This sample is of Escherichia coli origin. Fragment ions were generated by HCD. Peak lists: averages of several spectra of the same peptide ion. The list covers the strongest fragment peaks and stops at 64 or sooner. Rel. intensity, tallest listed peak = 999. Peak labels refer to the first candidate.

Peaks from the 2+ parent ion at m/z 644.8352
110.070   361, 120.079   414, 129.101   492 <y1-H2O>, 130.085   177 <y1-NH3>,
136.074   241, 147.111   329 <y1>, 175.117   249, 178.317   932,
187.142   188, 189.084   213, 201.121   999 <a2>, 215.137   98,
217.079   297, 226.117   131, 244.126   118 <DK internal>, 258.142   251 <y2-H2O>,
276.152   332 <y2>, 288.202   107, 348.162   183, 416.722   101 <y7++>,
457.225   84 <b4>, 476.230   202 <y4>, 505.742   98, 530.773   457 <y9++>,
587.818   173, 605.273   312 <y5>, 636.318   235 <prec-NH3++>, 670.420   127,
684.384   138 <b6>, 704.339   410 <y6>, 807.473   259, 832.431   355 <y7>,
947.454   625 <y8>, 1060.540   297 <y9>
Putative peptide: DLLDKVEAEEK 99%
PTMs: none | Molecular formula: C55H93N13O22 | Protein: GTPase ObgE/CgtA (obgE, P42641) | Location: 286-296